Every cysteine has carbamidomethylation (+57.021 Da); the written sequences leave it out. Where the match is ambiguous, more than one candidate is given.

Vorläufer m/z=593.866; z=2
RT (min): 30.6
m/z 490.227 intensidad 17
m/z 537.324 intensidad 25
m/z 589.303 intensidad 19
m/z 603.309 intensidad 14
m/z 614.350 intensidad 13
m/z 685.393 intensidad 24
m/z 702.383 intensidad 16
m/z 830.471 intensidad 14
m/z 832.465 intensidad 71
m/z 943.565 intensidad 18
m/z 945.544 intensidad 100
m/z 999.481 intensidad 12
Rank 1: IKIFAGDVVPK [firm]
Modifications: none
Molecular formula: C57H95N13O14
Calculated mass: 1185.7121 Da
Explained intensity: 73%
Backbone bonds with an ion: 6 of 10
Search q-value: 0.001
Measured neutral mass: 1185.717 Da
Peak identities:
  945.544 y9
  832.465 y8
  537.324 y10²⁺
  685.393 y7
  943.565 b9
  614.350 y6

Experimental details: The analysed material came from Arabidopsis thaliana. Conditions of this sample: strain: Col-0; time: 2.5 weeks growth; medium: soil, 16 hour photoperiod. Proteolysis was carried out with trypsin. Note that the instrument was Q Exactive.